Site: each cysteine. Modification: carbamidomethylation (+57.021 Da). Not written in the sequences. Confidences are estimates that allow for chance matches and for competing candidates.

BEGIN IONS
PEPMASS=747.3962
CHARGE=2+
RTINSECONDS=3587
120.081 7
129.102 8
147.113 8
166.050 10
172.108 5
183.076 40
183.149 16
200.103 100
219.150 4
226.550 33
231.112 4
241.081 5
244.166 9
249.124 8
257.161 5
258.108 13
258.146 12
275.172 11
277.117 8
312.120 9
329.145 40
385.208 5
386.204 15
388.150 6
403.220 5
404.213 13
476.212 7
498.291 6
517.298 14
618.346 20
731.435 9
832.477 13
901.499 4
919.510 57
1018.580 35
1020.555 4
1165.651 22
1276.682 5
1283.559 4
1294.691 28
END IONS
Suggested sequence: AQEFVSTLTLEQK
Match probability: 99%
PTMs: none | Theoretical neutral mass: 1492.7773 Da | Precursor error: +0.4 ppm | Source protein: beta-glucosidase (FOMPIDRAFT_1131187, S8DS52) | Observed mass: 1492.778 Da
Annotated peaks:
147.113: y1
275.172: y2
404.213: y3
517.298: y4
618.346: y5
731.435: y6
832.477: y7
919.510: y8
1018.580: y9
1165.651: y10
1294.691: y11
200.103: b2
329.145: b3
476.212: b4
129.102: y1-18
257.161: y2-18
258.146: y2-17
386.204: y3-18
901.499: y8-18
1276.682: y11-18
183.076: b2-17
312.120: b3-17
172.108: a2
249.124: int(EF-28)
258.108: int(QE)
277.117: int(EF)
403.220: int(STLT)
120.081: immonium F

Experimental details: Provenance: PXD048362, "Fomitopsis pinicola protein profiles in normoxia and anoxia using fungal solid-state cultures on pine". The sample material stems from Fomitopsis pinicola. The enzyme used for digestion was trypsin. The instrument was Orbitrap Exploris 480.